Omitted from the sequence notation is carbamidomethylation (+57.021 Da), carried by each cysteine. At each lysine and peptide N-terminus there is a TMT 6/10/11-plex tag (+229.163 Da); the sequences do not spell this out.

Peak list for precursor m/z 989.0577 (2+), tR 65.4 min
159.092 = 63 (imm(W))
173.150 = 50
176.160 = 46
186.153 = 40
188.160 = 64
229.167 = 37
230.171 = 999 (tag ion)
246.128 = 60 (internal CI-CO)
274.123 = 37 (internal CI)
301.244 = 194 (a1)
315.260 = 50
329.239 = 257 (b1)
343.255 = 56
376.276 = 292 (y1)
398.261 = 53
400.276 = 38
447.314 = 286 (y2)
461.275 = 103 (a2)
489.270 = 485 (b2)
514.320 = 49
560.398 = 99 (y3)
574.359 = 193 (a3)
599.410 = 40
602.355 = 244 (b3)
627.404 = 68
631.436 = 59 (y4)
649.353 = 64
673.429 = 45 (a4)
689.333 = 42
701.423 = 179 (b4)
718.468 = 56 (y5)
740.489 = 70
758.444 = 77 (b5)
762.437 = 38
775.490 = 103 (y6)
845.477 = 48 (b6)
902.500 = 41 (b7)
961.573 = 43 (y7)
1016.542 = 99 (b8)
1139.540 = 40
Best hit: VCIVGSGNWGSAIAK - 0.99
Molecular formula: C82[13C]8H147N21[15N]2O24S | Matched intensity: 83% | Organism: Mus musculus | Neutral mass: 1976.101 Da

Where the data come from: The sample under study is from Mus musculus. Conditions of this sample: material: skeletal muscle. The digestion used trypsin. Mass spectrometer: Q Exactive HF.